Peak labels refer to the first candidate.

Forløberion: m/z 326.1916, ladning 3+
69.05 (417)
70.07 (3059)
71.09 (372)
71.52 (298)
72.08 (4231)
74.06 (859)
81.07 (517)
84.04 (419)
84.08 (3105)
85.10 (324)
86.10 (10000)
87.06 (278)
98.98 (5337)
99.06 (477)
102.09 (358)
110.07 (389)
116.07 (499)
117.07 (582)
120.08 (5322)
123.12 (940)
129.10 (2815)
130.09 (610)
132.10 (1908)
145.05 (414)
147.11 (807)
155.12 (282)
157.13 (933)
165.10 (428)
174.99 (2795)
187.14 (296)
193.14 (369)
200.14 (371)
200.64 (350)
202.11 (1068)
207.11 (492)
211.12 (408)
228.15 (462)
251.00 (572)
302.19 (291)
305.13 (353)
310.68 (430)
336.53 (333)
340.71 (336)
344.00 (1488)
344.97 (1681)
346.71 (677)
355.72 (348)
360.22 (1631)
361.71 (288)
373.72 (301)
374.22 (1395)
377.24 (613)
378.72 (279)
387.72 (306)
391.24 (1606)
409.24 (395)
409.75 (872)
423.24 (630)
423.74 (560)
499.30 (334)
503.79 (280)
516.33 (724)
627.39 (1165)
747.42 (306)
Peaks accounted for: {"84.08": "immonium K-NH3", "86.10": "immonium L/I", "132.10": "y1", "211.12": "b2-NH3", "228.15": "b2", "378.72": "b7-H2O++", "387.72": "b7++", "423.24": "b8++", "499.30": "b5", "627.39": "b6"}
Sequence: ARLSAKM[+15.9949]AL
Posterior probability: 98%
Close rivals: none
PTMs: oxidation on M7; Molecular formula: C41H77N13O12S; Mass error: -0.6 ppm; Cleavages seen: 5 of 8; Protein: Phospholipid transfer protein (PLTP, P55058); Position in protein: 371-379; Precursor neutral mass: 975.553 Da; Order not shown by the fragments: A1-R2, L3-A5

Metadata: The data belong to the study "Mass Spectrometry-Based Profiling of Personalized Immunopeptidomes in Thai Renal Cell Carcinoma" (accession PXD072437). Taxon: Homo sapiens. Experimental condition: material: kidney tumour tissue; clinical group: renal cell carcinoma; extract: HLA class I immunopeptides (W6/32 immunoprecipitation); fraction: 2. There was no protease digestion in this experiment. The measurements were made on Q Exactive HF.